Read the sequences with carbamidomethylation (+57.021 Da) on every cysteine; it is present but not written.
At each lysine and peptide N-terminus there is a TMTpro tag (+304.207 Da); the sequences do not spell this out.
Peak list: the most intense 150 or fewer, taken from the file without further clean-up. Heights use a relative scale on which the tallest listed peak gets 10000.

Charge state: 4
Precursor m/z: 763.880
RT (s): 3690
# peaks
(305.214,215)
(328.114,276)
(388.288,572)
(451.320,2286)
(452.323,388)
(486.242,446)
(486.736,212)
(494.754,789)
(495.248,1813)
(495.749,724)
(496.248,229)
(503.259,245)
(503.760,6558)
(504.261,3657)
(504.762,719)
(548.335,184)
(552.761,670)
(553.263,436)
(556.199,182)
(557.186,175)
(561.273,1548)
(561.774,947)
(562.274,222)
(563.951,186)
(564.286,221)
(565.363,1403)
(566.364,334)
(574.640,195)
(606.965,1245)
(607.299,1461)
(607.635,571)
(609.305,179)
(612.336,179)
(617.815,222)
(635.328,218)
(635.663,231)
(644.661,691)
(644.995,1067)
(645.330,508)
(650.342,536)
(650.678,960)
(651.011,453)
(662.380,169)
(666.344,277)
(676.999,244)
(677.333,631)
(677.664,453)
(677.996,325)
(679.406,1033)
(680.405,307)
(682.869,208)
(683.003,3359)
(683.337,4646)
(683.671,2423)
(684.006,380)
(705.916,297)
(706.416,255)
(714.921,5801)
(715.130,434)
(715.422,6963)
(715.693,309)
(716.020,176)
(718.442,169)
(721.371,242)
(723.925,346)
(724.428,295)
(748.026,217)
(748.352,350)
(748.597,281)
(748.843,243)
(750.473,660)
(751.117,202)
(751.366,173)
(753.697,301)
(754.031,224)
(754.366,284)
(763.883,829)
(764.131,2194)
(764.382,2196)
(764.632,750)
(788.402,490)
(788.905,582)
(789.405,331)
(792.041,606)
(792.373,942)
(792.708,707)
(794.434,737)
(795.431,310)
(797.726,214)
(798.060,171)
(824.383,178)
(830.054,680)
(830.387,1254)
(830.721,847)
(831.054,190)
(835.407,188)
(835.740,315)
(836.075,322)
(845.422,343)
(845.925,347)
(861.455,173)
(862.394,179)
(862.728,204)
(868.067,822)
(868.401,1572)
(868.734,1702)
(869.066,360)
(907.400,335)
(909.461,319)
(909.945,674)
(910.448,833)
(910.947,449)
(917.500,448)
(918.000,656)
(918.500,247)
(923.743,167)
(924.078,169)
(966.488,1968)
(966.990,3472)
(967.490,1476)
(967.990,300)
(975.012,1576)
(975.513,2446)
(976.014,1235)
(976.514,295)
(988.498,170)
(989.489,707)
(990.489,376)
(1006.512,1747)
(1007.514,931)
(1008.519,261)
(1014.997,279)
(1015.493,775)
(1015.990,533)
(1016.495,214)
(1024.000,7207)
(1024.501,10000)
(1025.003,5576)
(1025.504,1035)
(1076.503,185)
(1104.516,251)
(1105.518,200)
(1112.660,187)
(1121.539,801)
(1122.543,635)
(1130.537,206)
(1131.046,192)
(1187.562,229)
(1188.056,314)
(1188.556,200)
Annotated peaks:
y1+ +K: 451.32
y2+ +N: 565.36
y3+ +N: 679.41
y4+ +D: 794.43
y5+ +D: 909.46
y6+ +P: 1006.51
y6++: 503.76
y7+ +D: 1121.54
y7++: 561.27
y8++ +I: 617.82
b10++: 788.40
b11++ +N: 845.42
b11+++: 563.95
b12++ +E: 909.95
b12+++: 606.97
b13++ +I: 966.49
b13+++: 644.66
b14++ +D: 1024.00
b14+++: 683.00
b16+++ +PD: 753.70
b17++ +D: 1187.56
b17+++: 792.04
b18+++ +N: 830.05
b19+++ +N: 868.07
y2-NH3+: 548.34
y3-NH3+: 662.38
y6-H2O+: 988.50
y6-NH3+: 989.49
y6-H2O++: 494.75
y6-NH3++: 495.25
y7-NH3+: 1104.52
y7-NH3++: 552.76
y8-NH3++: 609.31
b9-H3PO4++: 682.87
b13-H3PO4++: 917.50
b14-H3PO4++: 975.01
b14-H2O++: 1015.00
b14-NH3++: 1015.49
precursor++++: 763.88
int(DPD): 328.11
int(PDDNN): 556.20
cleaved tag: 305.21
y1+ M+1: 452.32
y6-NH3++ M+1: 495.75
y6-NH3++ M+2: 496.25
y6++ M+1: 504.26
y6++ M+2: 504.76
y7-NH3++ M+1: 553.26
y7++ M+1: 561.77
y7++ M+2: 562.27
b11+++ M+1: 564.29
y2+ M+1: 566.36
b12+++ M+1: 607.30
b12+++ M+2: 607.64
b13+++ M+1: 645.00
b13+++ M+2: 645.33
y3+ M+1: 680.41
b14+++ M+1: 683.34
b14+++ M+2: 683.67
b14+++ M+3: 684.01
b16+++ M+1: 754.03
b16+++ M+2: 754.37
precursor++++ M+1: 764.13
precursor++++ M+2: 764.38
precursor++++ M+3: 764.63
b10++ M+1: 788.91
b10++ M+2: 789.41
b17+++ M+1: 792.37
b17+++ M+2: 792.71
y4+ M+1: 795.43
b18+++ M+1: 830.39
b18+++ M+2: 830.72
b18+++ M+3: 831.05
b11++ M+1: 845.93
b19+++ M+1: 868.40
b19+++ M+2: 868.73
b19+++ M+3: 869.07
b12++ M+1: 910.45
b12++ M+2: 910.95
b13-H3PO4++ M+1: 918.00
b13-H3PO4++ M+2: 918.50
b13++ M+1: 966.99
b13++ M+2: 967.49
b13++ M+3: 967.99
b14-H3PO4++ M+1: 975.51
b14-H3PO4++ M+2: 976.01
b14-H3PO4++ M+3: 976.51
y6-NH3+ M+1: 990.49
y6+ M+1: 1007.51
y6+ M+2: 1008.52
b14-NH3++ M+1: 1015.99
b14-NH3++ M+2: 1016.50
b14++ M+1: 1024.50
b14++ M+2: 1025.00
b14++ M+3: 1025.50
y7-NH3+ M+1: 1105.52
y7+ M+1: 1122.54
b17++ M+1: 1188.06
b17++ M+2: 1188.56
Potential peptides:
  NLVRES(+79.97)HQNINEIDPDDNNK [0.99]
Matched intensity: 80%
Bonds covered: 10 of 19
Source protein: Putative E3 ubiquitin-protein ligase protein PFF1365c (PFF1365c, C6KTB7)
Residues: 2285-2304
Order not shown by the fragments: N1-I10

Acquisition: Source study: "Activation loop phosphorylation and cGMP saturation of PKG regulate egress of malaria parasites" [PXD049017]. The sample derives from Plasmodium falciparum 3D7. The sample: strain: 3D7; material: schizonts; treatment: compound 2 for 2 h then washout for 15 min; extract: phosphopeptides (SMOAC TiO2 and Fe-NTA), high pH reversed-phase fraction; tmt mix: PKG-GFP control, pkg T695A and pkg T695E lines (rapamycin treated), 3 biological x 2 technical replicates; fraction: 4. Peptides were produced with trypsin as the protease. Setup: Orbitrap Eclipse, CID.